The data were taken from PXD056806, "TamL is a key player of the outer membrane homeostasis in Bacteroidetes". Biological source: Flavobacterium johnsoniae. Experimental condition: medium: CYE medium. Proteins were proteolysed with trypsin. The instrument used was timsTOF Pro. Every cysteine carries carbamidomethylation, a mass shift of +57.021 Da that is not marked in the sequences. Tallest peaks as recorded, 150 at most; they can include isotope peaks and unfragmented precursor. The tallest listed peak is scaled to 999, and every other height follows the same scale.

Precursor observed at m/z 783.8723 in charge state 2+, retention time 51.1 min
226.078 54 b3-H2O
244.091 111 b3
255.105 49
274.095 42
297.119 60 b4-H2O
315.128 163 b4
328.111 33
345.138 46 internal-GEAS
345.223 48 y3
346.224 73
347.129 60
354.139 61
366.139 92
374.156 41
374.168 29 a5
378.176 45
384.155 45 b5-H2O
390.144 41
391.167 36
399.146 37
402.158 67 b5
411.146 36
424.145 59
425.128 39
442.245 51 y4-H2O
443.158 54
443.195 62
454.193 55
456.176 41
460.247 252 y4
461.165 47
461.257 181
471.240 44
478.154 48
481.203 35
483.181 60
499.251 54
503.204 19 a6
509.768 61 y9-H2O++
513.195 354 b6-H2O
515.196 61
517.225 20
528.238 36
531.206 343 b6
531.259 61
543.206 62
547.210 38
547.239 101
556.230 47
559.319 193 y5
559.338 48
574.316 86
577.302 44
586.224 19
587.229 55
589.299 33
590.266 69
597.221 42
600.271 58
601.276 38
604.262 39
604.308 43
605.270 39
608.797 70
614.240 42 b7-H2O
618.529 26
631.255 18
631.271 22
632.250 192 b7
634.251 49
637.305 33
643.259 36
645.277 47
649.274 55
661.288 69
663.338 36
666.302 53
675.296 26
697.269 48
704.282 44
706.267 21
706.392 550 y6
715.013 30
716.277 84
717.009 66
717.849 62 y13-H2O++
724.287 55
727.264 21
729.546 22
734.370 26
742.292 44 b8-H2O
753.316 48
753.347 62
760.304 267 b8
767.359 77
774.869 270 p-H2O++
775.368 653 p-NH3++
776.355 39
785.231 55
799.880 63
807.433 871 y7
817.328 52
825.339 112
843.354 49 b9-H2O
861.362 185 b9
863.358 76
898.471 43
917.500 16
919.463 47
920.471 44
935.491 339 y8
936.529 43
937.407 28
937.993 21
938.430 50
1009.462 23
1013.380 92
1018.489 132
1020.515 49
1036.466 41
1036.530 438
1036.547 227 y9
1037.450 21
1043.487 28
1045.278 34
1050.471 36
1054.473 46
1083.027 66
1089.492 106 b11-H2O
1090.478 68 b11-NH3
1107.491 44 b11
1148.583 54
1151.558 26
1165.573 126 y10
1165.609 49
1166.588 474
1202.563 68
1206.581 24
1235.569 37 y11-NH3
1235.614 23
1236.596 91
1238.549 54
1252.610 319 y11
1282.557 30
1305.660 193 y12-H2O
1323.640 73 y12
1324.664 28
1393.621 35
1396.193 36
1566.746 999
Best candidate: GGEASETQTFVDGIR (99%)
Mods: none | Elemental formula: C65H103N19O26 | Precursor error: -1.4 ppm | Matched intensity: 48% | Bond coverage: 10 of 14 | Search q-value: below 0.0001 | Neutral mass: 1565.730 Da | Order not fixed by the main ion series: G1-E3, G13-R15